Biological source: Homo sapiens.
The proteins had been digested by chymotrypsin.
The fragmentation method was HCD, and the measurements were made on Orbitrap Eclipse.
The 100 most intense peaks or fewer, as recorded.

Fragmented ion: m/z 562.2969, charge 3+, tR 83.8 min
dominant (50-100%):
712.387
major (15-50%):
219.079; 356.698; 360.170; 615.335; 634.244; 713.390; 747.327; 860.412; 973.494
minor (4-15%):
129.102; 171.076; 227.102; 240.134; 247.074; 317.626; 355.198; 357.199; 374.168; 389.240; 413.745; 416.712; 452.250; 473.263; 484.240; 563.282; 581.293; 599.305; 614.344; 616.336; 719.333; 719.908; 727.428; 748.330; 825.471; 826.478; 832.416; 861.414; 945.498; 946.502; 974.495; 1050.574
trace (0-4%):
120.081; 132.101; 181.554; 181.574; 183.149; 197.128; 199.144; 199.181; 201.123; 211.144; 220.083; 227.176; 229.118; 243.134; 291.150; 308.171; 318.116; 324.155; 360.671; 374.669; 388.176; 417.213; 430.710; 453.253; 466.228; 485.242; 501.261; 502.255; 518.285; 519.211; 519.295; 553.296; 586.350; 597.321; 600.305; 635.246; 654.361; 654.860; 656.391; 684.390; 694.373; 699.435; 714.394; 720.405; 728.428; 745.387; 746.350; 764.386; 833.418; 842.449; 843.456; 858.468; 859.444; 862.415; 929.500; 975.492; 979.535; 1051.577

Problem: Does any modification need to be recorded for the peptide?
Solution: Yes, the peptide is modified: carbamidomethylation on C4.

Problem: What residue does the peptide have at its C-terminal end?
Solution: Leucine or isoleucine, i.e. L/I.

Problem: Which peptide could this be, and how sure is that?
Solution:
1. DMAC(cam)RIILPPEKEL: very strong

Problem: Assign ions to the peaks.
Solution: 132.101 y1, 389.240 y3, 518.285 y4, 615.335 y5, 308.171 y5^2, 712.387 y6, 356.698 y6^2, 825.471 y7, 684.390 y11^2, 719.908 y12^2, 247.074 b2, 634.244 b5, 317.626 b5^2, 747.327 b6, 374.168 b6^2, 860.412 b7, 430.710 b7^2, 973.494 b8, 243.134 y2-H2O, 597.321 y5-H2O, 694.373 y6-H2O, 219.079 a2, 719.333 a6, 832.416 a7, 945.498 a8, 183.149 LP-CO internal, 199.181 II-CO internal, 211.144 LP internal, 227.102 PE internal, 227.176 II internal, 324.155 PPE internal, 355.198 PEK internal, 388.176 AC(cam)R internal, 452.250 PPEK internal, 484.240 PEKE internal, 501.261 AC(cam)RI internal, 581.293 PPEKE internal, 220.083 a2 isotope, 357.199 y6^2 isotope, 374.669 b6^2 isotope, 453.253 PPEK internal isotope, 485.242 PEKE internal isotope, 616.336 y5 isotope, 635.246 b5 isotope, 713.390 y6 isotope, 714.394 y6 2nd isotope, 720.405 y12^2 isotope, 748.330 b6 isotope, 826.478 y7 isotope, 833.418 a7 isotope, 861.414 b7 isotope, 862.415 b7 2nd isotope, 946.502 a8 isotope, 974.495 b8 isotope, 975.492 b8 2nd isotope

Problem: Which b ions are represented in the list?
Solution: b2, b5, b6, b7 and b8.

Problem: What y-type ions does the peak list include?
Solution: y1, y3, y4, y5, y6, y7, y11 and y12.

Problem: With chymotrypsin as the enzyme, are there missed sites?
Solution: It has none.